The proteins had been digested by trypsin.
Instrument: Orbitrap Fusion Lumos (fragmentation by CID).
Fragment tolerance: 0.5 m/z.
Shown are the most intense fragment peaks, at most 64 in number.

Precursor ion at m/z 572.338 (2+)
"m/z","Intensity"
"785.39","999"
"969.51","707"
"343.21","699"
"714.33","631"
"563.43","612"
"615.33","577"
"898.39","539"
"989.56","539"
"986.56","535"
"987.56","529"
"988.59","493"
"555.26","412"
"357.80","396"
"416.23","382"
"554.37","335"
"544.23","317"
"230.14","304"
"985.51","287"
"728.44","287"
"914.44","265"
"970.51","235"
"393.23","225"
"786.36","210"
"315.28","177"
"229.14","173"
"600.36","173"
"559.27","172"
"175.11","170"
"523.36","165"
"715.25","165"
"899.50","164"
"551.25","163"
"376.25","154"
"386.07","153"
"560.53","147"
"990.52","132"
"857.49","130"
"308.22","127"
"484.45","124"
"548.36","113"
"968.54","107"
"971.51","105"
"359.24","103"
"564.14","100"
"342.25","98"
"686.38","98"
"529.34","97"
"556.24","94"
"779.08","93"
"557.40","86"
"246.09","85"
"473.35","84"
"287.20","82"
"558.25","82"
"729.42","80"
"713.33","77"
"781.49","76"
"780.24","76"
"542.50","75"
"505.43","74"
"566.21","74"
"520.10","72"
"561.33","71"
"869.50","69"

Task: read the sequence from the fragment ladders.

For precursor m/z 572.338 and charge 2+: neutral mass 1142.661 Da.

y series, C-terminal end first, starting from the mass of water plus a proton (19.018):
y1 175.11: +156.09 = R
y2 246.09: +70.98 = A
y? 714.33: +468.24 = a stretch that the mass alone does not identify
y? 785.39: +71.06 = A
Final y -> MH+: 358.28 = E with the terminal +229.16

b series from the N-terminal end, starting value H+ (1.007):
b? 558.25: +557.24 = a stretch that the mass alone does not identify
b? 686.38: +128.13 = Q
b? 898.39: +212.01 = possibly D + P, or L/I + V (order not shown)
b? 969.51: +71.12 = A
How far from the last b ion to MH+ minus water? 156.15 = R

The complement of y 714.33 lies 127.90 from b 558.25: Q

Combined: [+229.1629]-EAQQ<212.01>AR. These steps give only the mass of each gap.

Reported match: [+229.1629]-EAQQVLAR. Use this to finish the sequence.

The gap of 212.01 is VL, calculated 212.152.
Whole peptide: calculated 1142.661 Da, measured 1142.661.

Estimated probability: 95%
What each peak is:
ion	m/z
y1	175.11
y4++	230.14
y2	246.09
y6++	357.80
y3 or b1	359.24
y7++	393.23
b3	558.25
p-H2O++	563.43
b4	686.38
y6	714.33
y6 isotope	715.25
y7	785.39
y7 isotope	786.36
b6	898.39
b6 isotope	899.50
b7	969.51
b7 isotope	970.51